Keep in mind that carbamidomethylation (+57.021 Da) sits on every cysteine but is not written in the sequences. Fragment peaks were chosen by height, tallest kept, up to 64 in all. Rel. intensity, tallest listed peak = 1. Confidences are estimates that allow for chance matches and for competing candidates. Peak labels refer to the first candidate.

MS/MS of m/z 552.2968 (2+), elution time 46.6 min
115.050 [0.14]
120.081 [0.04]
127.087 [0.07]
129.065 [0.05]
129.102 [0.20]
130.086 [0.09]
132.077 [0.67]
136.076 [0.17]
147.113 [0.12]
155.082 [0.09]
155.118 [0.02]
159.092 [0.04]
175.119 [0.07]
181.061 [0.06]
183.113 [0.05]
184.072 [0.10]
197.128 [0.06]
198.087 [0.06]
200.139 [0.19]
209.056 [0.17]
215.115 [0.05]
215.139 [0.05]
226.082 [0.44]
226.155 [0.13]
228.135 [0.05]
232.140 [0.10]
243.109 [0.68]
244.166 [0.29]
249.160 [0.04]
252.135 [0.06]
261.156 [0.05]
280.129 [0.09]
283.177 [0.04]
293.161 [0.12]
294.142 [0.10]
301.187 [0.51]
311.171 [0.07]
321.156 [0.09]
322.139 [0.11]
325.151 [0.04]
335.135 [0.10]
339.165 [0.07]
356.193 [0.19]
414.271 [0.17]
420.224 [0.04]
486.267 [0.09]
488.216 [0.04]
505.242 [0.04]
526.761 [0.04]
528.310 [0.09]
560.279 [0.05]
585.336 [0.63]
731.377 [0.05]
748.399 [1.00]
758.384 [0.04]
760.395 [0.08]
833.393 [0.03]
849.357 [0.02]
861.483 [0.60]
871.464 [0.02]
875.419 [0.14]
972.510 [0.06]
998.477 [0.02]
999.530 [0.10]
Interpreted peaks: 147.113 is y1 +K, 244.166 is y2 +P, 301.187 is y3 +G, 414.271 is y4 +L, 528.310 is y5 +N, 585.336 is y6 +G, 748.399 is y7 +Y, 861.483 is y8 +L, 243.109 is b2 +NQ, 356.193 is b3 +L, 129.102 is y1-H2O, 130.086 is y1-NH3, 226.155 is y2-H2O, 283.177 is y3-H2O, 731.377 is y7-NH3, 972.510 is y9-NH3, 226.082 is b2-NH3, 339.165 is b3-NH3, 215.115 is a2, 127.087 is GP-CO internal, 155.082 is GP internal, 200.139 is NL-CO internal, 228.135 is NL internal, 335.135 is YGN internal, 136.076 is Imm-Y
Putative IDs:
1) NQLYGNLGPK, confident, 99%
Calculated monoisotopic mass: 1102.5771 Da
Bonds covered: 8 of 9
Precursor neutral mass: 1102.579 Da

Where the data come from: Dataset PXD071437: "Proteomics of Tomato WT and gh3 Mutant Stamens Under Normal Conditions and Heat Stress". Taxon: Solanum lycopersicum. The enzyme used for digestion was trypsin. The mass spectrometer used for acquisition was Q Exactive.